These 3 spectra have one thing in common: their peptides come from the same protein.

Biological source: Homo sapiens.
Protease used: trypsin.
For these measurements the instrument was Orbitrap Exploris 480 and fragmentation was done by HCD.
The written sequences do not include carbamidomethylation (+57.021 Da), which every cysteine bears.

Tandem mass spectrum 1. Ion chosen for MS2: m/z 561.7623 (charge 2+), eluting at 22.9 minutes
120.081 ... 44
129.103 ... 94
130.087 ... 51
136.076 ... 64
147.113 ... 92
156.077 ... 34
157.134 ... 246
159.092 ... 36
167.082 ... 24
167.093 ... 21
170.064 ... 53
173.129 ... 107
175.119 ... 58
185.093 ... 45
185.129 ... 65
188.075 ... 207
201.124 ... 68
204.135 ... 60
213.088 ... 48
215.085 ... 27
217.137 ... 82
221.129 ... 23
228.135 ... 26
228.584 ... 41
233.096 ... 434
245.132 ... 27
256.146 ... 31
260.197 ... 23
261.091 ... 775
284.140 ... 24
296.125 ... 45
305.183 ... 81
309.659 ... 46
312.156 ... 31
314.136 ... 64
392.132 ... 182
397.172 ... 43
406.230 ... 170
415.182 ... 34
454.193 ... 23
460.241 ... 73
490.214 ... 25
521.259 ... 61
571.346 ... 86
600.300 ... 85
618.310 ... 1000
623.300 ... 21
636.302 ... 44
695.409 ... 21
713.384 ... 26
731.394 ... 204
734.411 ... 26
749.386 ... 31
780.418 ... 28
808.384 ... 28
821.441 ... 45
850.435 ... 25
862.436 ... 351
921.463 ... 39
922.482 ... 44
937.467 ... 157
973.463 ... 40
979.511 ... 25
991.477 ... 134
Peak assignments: 147.11 y1 | 204.14 y2 | 305.18 y3 | 406.23 y4 | 521.26 y5 | 618.31 y6 | 309.66 y6^2+ | 731.39 y7 | 862.44 y8 | 991.48 y9 | 261.09 b2 | 392.13 b3 | 129.10 y1-H2O | 130.09 y1-NH3 | 600.30 y6-H2O | 713.38 y7-H2O | 973.46 y9-H2O | 233.10 a2 | 185.09 internal PD-CO | 213.09 internal PD | 217.14 internal ML-CO | 245.13 internal ML | 296.13 internal PDT-H2O | 314.14 internal PDT | 415.18 internal PDTT
First choice: MEMLPDTTGK
How sure: very strong, 99%
Also possible: n/a

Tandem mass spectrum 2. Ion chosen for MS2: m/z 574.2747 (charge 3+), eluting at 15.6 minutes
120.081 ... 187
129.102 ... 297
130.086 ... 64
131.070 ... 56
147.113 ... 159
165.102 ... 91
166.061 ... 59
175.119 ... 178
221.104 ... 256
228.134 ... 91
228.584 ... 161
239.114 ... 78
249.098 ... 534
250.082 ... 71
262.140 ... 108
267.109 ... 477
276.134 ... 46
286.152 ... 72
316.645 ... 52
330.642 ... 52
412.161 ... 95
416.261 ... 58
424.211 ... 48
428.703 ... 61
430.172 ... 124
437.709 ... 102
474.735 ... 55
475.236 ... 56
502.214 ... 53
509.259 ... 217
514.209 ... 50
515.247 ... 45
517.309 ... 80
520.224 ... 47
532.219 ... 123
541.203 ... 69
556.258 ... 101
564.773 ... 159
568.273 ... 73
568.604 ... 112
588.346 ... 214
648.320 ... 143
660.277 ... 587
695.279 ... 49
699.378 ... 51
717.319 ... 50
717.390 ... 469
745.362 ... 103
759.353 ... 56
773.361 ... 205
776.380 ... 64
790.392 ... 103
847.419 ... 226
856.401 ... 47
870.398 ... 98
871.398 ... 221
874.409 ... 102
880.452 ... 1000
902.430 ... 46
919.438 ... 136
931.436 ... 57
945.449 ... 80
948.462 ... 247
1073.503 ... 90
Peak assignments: 147.11 y1 | 262.14 y2 | 520.22 y4 | 648.32 y5 | 776.38 y6 | 847.42 y7 | 424.21 y7^2+ | 948.46 y8 | 474.74 y8^2+ | 286.15 b2 | 532.22 b4 | 660.28 b5 | 330.64 b5^2+ | 773.36 b6 | 874.41 b7 | 437.71 b7^2+ | 945.45 b8 | 1073.50 b9 | 129.10 y1-H2O | 130.09 y1-NH3 | 502.21 y4-H2O | 759.35 y6-NH3 | 931.44 y8-NH3 | 514.21 b4-H2O | 856.40 b7-H2O | 428.70 b7-H2O^2+ | 745.36 a6 | 568.27 prec-H2O^3+ | 568.60 prec-NH3^3+ | 515.25 internal QKEE | 475.24 y8^2+ iso1
First choice: ERMDQITAQKEEDK
How sure: very strong, 99%
Also possible: n/a

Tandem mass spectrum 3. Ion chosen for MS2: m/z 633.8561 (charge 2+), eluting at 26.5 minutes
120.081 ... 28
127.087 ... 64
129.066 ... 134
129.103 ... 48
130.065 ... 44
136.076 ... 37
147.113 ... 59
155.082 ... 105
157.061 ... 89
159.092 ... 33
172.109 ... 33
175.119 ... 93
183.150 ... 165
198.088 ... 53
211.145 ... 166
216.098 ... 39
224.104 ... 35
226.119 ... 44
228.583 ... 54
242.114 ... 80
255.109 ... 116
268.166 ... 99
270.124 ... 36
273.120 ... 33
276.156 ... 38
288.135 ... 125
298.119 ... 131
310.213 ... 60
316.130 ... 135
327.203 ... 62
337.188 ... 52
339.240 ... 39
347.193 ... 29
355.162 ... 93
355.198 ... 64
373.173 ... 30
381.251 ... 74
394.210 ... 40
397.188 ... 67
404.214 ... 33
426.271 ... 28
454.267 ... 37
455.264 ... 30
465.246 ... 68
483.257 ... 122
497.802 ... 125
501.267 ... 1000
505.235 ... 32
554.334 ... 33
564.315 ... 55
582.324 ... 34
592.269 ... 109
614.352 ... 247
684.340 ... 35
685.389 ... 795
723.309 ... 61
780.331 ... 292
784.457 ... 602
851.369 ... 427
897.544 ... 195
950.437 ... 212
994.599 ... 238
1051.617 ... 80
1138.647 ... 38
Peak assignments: 147.11 y1 | 276.16 y2 | 347.19 y3 | 404.21 y4 | 501.27 y5 | 614.35 y6 | 685.39 y7 | 784.46 y8 | 897.54 y9 | 994.60 y10 | 497.80 y10^2+ | 1051.62 y11 | 1138.65 y12 | 129.07 b2 | 216.10 b3 | 273.12 b4 | 483.26 b6 | 582.32 b7 | 129.10 y1-H2O | 198.09 b3-H2O | 255.11 b4-H2O | 465.25 b6-H2O | 564.32 b7-H2O | 455.26 a6 | 554.33 a7 | 127.09 internal GP-CO | 155.08 internal GP | 183.15 internal PL-CO | 211.15 internal PL | 224.10 internal SGP-H2O | 226.12 internal PGA | 242.11 internal SGP | 268.17 internal GPL | 310.21 internal PLV | 355.16 internal PGAE | 355.20 internal SGPL | 381.25 internal PLVA
First choice: GASGPLVALPGAEK
How sure: very strong, 99%
Also possible: n/a

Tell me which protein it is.
Synaptopodin-2 (SYNPO2, Q9UMS6).

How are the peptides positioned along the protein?
GASGPLVALPGAEK (210-223), MEMLPDTTGK (481-490), ERMDQITAQKEEDK (500-513).

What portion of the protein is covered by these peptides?
3% coverage, from 38 of 1093 residues.